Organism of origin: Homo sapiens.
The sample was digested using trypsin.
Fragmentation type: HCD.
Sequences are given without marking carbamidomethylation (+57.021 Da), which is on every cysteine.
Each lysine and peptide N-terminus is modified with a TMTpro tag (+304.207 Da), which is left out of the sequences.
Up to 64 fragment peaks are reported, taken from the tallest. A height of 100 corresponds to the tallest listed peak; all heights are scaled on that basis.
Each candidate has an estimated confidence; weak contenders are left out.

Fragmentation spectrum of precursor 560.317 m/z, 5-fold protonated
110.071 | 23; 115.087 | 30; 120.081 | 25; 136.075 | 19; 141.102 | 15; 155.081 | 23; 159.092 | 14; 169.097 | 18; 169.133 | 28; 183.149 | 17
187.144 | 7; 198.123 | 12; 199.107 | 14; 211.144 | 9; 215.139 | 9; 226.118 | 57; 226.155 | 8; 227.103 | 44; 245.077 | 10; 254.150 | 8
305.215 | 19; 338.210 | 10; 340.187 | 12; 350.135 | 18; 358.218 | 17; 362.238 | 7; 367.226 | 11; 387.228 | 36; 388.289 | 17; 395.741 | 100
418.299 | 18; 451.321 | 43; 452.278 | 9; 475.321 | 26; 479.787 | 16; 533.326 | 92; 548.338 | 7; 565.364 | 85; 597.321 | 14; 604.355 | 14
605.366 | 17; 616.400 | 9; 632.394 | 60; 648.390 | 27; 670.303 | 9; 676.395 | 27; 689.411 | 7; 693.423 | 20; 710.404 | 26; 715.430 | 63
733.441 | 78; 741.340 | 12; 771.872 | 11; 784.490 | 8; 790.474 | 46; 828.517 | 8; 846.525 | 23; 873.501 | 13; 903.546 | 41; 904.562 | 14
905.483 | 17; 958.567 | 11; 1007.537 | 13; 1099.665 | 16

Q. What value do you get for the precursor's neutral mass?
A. By the relation M = (m/z − 1.00728) × 5, M is 2796.549 Da.

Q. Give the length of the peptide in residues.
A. 22 residues long.

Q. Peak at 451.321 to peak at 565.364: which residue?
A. A residue mass of 114.043, that of asparagine (N), matches the observed gap of 114.043.

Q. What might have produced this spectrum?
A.
- LDVTLGPVPEIGGSEAPAPQNK [0.99]

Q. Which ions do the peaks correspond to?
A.
141.102	int(AP-CO)
155.081	int(GP)
169.097	int(AP)
187.144	int(TL-CO)
198.123	int(PQ-CO)
199.107	int(PE-CO)
215.139	int(TL)
226.118	int(PQ)
227.103	int(PE)
254.150	int(GPV)
305.215	tag ion
340.187	int(PEI)
387.228	y4-NH3^2+
395.741	y4^2+
418.299	b1
451.321	y1
479.787	y6^2+
533.326	b2
548.338	y2-NH3
565.364	y2
632.394	b3
676.395	y3-NH3
693.423	y3
715.430	b4-H2O
733.441	b4
790.474	y4
828.517	b5-H2O
846.525	b5
903.546	b6
958.567	y6
1099.665	b8

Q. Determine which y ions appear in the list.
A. y1, y2, y3, y4 and y6.

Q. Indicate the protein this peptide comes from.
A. Probable rRNA-processing protein EBP2 (EBNA1BP2, Q99848), residues 70 to 91.

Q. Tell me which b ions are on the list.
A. b1, b2, b3, b4, b5, b6 and b8.